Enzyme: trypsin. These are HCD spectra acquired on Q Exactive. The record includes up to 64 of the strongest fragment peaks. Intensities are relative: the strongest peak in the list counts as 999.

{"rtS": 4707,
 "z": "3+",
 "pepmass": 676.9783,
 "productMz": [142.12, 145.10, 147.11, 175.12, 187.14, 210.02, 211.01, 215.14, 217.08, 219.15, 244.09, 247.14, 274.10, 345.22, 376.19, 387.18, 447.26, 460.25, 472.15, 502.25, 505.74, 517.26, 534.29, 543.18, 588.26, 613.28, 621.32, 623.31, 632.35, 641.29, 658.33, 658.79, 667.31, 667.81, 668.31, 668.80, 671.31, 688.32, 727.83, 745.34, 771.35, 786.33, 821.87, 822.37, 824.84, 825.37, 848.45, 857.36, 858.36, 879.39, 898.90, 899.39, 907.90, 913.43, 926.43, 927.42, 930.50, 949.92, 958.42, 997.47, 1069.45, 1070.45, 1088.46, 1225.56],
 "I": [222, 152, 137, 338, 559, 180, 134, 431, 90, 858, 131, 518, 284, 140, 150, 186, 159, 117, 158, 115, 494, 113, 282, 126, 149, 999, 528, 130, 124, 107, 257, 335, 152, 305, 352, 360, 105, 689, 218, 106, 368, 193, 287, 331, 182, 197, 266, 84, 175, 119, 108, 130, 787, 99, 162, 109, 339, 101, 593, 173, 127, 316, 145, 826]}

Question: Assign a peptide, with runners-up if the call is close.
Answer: ITGDTSTQPMATHPGETER
ID confidence: 0.99
Runners-up: none close

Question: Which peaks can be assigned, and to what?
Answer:
- 175.12: y1+
- 187.14: a2+
- 215.14: b2+
- 217.08: int DT
- 274.10: int TGD
- 387.18: b4+
- 613.28: y11++
- 668.31: y12-H2O++
- 668.80: y12-NH3++
- 688.32: y6+
- 727.83: y13++
- 771.35: y14++
- 821.87: y15++
- 822.37: y15++ iso1
- 825.37: y7+
- 879.39: y16++
- 898.90: y17-H2O++
- 899.39: y17-NH3++
- 907.90: y17++
- 926.43: y8+
- 949.92: y18-NH3++
- 958.42: y18++
- 997.47: y9+
- 1225.56: y11+

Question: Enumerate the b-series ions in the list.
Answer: b2 and b4.

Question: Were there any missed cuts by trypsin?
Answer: Zero missed sites.